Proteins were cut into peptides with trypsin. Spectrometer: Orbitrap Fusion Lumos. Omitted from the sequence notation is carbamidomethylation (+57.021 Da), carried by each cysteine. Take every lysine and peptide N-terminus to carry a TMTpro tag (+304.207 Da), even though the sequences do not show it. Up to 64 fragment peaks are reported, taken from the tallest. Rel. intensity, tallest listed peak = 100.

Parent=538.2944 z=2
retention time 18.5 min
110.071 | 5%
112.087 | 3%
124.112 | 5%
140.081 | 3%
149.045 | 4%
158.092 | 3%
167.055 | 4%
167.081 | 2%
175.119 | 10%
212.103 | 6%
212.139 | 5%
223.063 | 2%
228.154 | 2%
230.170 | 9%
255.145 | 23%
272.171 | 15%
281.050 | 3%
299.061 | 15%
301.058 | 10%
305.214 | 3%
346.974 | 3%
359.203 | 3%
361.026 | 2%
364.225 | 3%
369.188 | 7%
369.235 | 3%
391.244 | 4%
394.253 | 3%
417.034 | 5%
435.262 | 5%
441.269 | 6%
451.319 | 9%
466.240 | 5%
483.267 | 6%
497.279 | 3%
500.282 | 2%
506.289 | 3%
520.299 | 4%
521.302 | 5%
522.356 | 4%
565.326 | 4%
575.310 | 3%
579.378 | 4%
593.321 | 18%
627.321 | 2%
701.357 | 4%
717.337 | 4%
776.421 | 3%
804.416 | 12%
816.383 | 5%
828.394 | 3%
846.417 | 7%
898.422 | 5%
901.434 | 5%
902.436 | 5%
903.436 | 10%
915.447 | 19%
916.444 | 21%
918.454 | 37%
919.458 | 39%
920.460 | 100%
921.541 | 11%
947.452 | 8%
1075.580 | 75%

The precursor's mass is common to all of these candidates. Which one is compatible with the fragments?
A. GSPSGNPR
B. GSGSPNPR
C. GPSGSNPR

Option B.

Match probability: 0.99
Fragment annotation: imm R-NH3 112.087; y1-NH3 158.092; y1 175.119; y2-NH3 255.145; y2 272.171; intact tag 305.214; y3-NH3 369.188; y4-NH3 466.240; y4 483.267; b3 506.289; a4 565.326; b4-H2O 575.310; b4 593.321; y6 627.321; a6 776.421; b6 804.416; parent 1075.580